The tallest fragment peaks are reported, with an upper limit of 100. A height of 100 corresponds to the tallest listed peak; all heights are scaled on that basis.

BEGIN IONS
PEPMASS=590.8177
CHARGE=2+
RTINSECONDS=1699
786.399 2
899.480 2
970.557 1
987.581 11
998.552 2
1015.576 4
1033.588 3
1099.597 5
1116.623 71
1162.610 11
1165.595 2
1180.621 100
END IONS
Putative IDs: {"RAYQRQLVM[Oxidation]": "60%", "something unlisted": "40%"}
Precursor neutral mass: 1179.621 Da
What each peak is: b6-NH3 at 786.399, b7-NH3 at 899.480, a8 at 987.581, b8-NH3 at 998.552, b8 at 1015.576, precursor at 1180.621

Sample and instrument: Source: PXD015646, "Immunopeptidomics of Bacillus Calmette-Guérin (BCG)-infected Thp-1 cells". Sample conditions: organism: Homo sapiens infected with Mycobacterium bovis BCG; strain: THP-1; material: macrophage-like cells (PMA-differentiated); treatment: infection with BCG-GFP; extract: HLA class I-bound peptides (W6/32 immunoprecipitation); fraction: pooled odd HPLC fractions. Which protease was used? None; the peptides were measured undigested. Mass spectrometer: Orbitrap Fusion Lumos.